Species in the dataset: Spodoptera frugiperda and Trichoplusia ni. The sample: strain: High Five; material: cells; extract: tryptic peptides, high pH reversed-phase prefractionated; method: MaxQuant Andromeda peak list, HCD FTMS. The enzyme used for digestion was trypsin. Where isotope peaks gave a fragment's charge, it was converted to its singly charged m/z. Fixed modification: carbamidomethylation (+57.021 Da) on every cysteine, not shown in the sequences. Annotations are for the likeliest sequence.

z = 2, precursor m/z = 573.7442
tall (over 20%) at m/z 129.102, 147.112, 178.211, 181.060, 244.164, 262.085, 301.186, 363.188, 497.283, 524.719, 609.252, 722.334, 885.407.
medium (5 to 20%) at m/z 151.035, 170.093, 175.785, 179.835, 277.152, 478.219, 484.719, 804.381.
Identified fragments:
147.112: y(1)
363.188: y(3)
478.219: y(4)
609.252: y(5)
722.334: y(6)
885.407: y(7)
262.085: b(2)
129.102: y(1)-H2O
277.152: internal YL
Putative peptide: NM[Oxidation]YLMDSEK [99%]
Modifications: oxidation on M2
Chemical formula: C47H75N11O18S2
Calculated monoisotopic mass: 1145.4733 Da
Error: +0.5 ppm
Explained intensity: 50%
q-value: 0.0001
Taxon: Trichoplusia ni
Precursor neutral mass: 1145.474 Da
Stretches of unproven order: N1-M2, S7-E8